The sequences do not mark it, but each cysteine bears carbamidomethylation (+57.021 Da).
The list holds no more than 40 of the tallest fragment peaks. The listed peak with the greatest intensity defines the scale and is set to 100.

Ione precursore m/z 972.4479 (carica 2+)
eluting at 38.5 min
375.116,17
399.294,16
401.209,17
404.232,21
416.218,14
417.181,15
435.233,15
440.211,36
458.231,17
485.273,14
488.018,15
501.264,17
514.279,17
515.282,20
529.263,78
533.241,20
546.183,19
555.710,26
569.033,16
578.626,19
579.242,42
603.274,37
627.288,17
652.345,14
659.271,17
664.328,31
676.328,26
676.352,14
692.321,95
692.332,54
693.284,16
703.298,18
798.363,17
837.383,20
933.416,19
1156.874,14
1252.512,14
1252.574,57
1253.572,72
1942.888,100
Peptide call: IASEGAYPPFNYMSPDGK (probable, 90%)
Mods: none
Mass error: +2.1 ppm
Explained intensity: 34%
Measured neutral mass: 1942.881 Da
Peak assignments: 401.209 b4, 416.218 y4, 440.211 b5-H2O, 458.231 b5, 529.263 b6, 692.321 b7, 1252.574 y11, 1253.572 y11 13C

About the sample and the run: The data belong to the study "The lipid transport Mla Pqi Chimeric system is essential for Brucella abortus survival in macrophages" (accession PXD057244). The sample derives from Brucella abortus. Conditions of this sample: material: cell lysate; extract: Strep-tag affinity pull-down of MpcA (MagStrep XT beads). Digested with trypsin. Mass spectrometer used: timsTOF Pro.